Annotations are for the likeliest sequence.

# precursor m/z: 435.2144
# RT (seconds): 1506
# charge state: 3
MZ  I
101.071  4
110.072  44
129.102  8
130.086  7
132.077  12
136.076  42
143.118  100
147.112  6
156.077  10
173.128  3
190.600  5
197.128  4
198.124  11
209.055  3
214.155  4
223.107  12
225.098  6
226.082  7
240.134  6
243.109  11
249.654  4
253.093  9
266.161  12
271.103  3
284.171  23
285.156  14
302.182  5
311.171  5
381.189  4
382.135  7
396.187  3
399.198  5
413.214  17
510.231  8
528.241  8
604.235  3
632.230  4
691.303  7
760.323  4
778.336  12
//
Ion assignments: {"y1 +K": 147.11, "y2 +H": 284.17, "y3 +D": 399.20, "y4 +E": 528.24, "y5 +Y": 691.30, "y6 +S": 778.34, "b2 +[Carbamidomethyl]-LN": 285.16, "b3 +Q": 413.21, "y1-H2O": 129.10, "y1-NH3": 130.09, "y2-H2O": 266.16, "y3-H2O": 381.19, "y4-H2O": 510.23, "y6-H2O": 760.32, "b3-NH3": 396.19, "a1": 143.12, "int DH-CO": 225.10, "int NQ": 243.11, "int DH": 253.09, "int EDH": 382.14, "imm Q": 101.07, "imm H": 110.07, "imm Y": 136.08}
Best hit: [Carbamidomethyl]-LNQISYEDHK 0.70
Precursor neutral mass: 1302.621 Da

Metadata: Sample species: Mus musculus. The sample: strain: CD1; material: plasma; extract: heparin-bound fraction; health: normal pancreas. Proteolytic enzyme: trypsin. These spectra were measured on Q Exactive.